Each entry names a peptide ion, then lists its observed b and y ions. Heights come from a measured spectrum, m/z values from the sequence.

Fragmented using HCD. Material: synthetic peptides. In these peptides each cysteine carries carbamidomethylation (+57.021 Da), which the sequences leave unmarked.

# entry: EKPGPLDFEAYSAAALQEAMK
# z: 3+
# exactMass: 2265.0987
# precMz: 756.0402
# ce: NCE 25
M/Z Relative ion
147.113 15 y1
258.145 11 b2
278.153 8 y2
349.190 9 y3
360.191 5 y6²⁺
431.229 9 y8²⁺
466.747 6 y9²⁺
478.233 18 y4
507.251 4 b9²⁺
510.263 7 y10²⁺
542.769 13 b10²⁺
591.795 12 y11²⁺
606.292 50 y5
624.301 11 b11²⁺
627.313 4 y12²⁺
667.817 12 b12²⁺
703.335 18 b13²⁺
719.376 77 y6
738.854 25 b14²⁺
774.372 16 b15²⁺
790.413 98 y7
861.450 100 y8
932.487 56 y9
959.465 5 b18²⁺
994.984 5 b19²⁺
1004.988 21 y19²⁺
1013.494 13 b9
1019.519 53 y10
1084.531 28 b10
1182.582 12 y11
1247.594 10 b11
1253.620 5 y12

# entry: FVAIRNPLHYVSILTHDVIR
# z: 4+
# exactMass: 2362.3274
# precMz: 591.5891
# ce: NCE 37
M/Z Relative ion
175.119 63 y1
247.144 33 b2
288.203 12 y2
318.181 12 b3
320.182 59 y5²⁺
351.208 15 b6²⁺
370.706 25 y6²⁺
387.271 62 y3
427.248 18 y7²⁺
456.277 20 b8²⁺
484.937 16 y12³⁺
502.298 100 y4
504.289 62 b13³⁺
524.806 63 b9²⁺
527.306 24 y9²⁺
576.840 16 y10²⁺
587.366 15 b5
606.338 52 b10²⁺
639.357 87 y5
655.872 18 b11²⁺
658.372 19 y11²⁺
699.388 51 b12²⁺
701.409 81 b6
706.404 11 y18³⁺
726.902 12 y12²⁺
740.405 94 y6
755.930 7 b13²⁺
798.462 14 b7
853.489 71 y7
911.546 89 b8
966.573 22 y8
1053.605 77 y9
1152.674 44 y10
1315.737 23 y11

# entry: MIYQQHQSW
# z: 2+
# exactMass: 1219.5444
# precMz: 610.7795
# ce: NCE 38
M/Z Relative ion
205.097 77 y1
245.132 58 b2
292.129 76 y2
408.195 8 b3
420.188 41 y3
557.247 100 y4
685.305 55 y5
801.371 7 b6
976.427 27 y7